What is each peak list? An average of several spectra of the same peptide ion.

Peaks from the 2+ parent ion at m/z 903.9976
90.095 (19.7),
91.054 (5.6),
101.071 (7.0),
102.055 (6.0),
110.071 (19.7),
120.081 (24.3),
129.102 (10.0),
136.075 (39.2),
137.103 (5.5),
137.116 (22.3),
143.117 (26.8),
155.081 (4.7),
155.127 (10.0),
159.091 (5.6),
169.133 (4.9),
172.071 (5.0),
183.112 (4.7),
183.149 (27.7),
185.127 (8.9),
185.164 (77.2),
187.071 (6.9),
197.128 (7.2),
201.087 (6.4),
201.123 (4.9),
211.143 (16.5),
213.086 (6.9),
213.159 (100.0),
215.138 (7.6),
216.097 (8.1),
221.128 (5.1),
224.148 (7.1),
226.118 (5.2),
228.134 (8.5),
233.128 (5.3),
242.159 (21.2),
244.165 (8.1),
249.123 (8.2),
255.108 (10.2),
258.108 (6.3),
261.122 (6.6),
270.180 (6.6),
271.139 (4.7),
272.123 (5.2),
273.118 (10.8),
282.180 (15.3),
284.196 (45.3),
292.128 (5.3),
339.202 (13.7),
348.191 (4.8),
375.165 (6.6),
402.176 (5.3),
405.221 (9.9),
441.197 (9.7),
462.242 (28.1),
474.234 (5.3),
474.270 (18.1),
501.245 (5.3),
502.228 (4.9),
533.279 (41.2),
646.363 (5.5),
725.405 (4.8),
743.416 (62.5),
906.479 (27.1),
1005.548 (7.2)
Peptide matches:
1) LVAVGNTFVYPIAGYSK(+8), probability 0.99
PTMs: a heavy SILAC label on K17; Calculated monoisotopic mass: 1805.9807 Da; Share of listed intensity explained: 75%; Protein: D-methionine-binding lipoprotein MetQ (metQ, P28635); Taxon: Escherichia coli; Residues whose order the peaks leave open: L1-V2, V4-F8
Fragment matches:
b2+ 213.159
a2+ 185.164
y7+ 743.416
b3+ 284.196
y5+ 533.279
imm. Y 136.075
y4+ 462.242
internal PI-CO 183.149
y8+ 906.479
imm. F 120.081
y1-H2O+ 137.116
y2+ 242.159
internal PI 211.143
internal PIA 282.180
internal PIAG 339.202
internal GNT 273.118
internal GNT-H2O 255.108
y1+ 155.127
y3+ 405.221
internal IA 185.127
internal AVG 228.134
internal TF 249.123
internal NT 216.097
y9+ 1005.548
y2-H2O+ 224.148
internal VAV 270.180
internal YP 261.122
y6+ 646.363
internal AGY 292.128
internal YP-CO 233.128
internal TF-CO 221.128
internal GN 172.071
internal TFV 348.191
y7-H2O+ 725.405
internal VGN 271.139

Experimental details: Sample: Escherichia coli. Peptide fragmentation: HCD.